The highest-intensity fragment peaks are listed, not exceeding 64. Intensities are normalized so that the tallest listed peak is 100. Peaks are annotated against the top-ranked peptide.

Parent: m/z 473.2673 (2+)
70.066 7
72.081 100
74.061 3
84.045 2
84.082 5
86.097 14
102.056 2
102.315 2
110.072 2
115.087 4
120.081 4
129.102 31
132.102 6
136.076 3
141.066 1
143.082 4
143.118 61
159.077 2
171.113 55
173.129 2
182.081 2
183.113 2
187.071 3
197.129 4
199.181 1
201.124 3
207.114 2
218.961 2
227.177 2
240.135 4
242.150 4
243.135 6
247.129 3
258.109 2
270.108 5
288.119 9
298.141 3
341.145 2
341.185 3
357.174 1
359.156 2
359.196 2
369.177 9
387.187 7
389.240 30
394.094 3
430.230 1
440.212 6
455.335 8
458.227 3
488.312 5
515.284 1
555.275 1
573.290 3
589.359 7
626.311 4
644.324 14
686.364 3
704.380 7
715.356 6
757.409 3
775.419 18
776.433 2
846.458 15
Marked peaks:
72.08	immonium V
143.12	a2
171.11	b2
389.24	y3
775.42	y7
846.46	y8
86.10	immonium L/I
288.12	int(ADT)
704.38	y6
589.36	y5
387.19	int(ADTV)
132.10	y1
243.14	y2-H2O
440.21	b5-H2O
488.31	y4
84.08	immonium K-NH3
270.11	int(ADT-H2O)
143.08	int(AA)
115.09	int(AA-CO)
242.15	b3
757.41	y7-H2O
187.07	int(AD)
74.06	immonium T
458.23	b5
201.12	int(TV)
686.36	y6-H2O
359.16	int(AADT)
84.05	immonium E-H2O
183.11	int(TV-H2O)
102.06	immonium E
173.13	int(TV-CO)
258.11	int(AAD)
159.08	int(AD-CO)
357.17	b4
430.23	a5
Peptide: VAADTVKEL (0.99)
Formula: C41H72N10O15
Matched intensity: 75%
Bond coverage: 7 of 8
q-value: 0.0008
Protein's organism: Homo sapiens
Neutral mass: 944.520 Da
Stretches of unproven order: K7-E8

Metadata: Source organism: Homo sapiens. The sample: extract: MHC class I immunoprecipitated peptides. These peptides were analyzed without prior protease digestion. Recorded on orbitrap.